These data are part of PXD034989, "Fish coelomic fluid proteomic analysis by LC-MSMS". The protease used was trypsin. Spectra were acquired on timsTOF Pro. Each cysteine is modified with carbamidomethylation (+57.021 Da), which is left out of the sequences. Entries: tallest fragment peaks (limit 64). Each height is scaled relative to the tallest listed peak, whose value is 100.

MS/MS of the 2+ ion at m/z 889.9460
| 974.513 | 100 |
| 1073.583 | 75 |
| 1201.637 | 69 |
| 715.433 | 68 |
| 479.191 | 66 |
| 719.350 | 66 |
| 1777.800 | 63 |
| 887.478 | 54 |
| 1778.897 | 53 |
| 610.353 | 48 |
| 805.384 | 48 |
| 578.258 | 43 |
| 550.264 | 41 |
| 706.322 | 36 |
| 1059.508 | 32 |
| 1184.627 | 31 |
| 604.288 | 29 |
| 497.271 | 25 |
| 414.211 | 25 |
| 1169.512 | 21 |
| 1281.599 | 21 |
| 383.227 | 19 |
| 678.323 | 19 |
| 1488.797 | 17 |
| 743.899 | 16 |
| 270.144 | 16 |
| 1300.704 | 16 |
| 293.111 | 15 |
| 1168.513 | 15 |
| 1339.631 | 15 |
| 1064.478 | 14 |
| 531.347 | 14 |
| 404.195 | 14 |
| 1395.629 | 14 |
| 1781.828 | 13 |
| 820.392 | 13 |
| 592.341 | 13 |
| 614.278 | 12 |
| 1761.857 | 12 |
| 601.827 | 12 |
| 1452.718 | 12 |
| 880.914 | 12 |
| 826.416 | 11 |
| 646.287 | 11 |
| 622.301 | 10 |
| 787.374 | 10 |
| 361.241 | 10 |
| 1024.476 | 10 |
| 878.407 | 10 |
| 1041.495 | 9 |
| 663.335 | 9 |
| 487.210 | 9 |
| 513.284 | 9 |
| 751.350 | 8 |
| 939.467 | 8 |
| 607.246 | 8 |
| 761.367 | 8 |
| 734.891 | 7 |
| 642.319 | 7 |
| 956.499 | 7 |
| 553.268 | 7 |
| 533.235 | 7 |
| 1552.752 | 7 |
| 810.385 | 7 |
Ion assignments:
  361.241 y3 +ITK
  531.347 y5 +AV
  715.433 y7 +PS
  887.478 y9 +GD
  974.513 y10 +S
  1073.583 y11 +V
  1201.637 y12 +Q
  1300.704 y13 +V
  743.899 y14(2+) +W
  293.111 b2 +YE
  479.191 b3 +W
  578.258 b4 +V
  706.322 b5 +Q
  805.384 b6 +V
  956.499 y10-H2O
  734.891 y14-H2O(2+)
  787.374 b6-H2O
  550.264 a4
  678.323 a5
  1778.897 parent
  414.211 int(WVQ)
Suggested sequence: YEWVQVSGDPSAVITK
How sure: 99%
Monoisotopic mass: 1777.8887 Da
Mass error: -6.3 ppm
Explained intensity: 53%
Backbone bonds with an ion: 9 of 15
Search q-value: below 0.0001
Measured neutral mass: 1777.877 Da
Residues whose order the peaks leave open: Y1-E2, G8-D9, P10-S11, A12-V13, I14-K16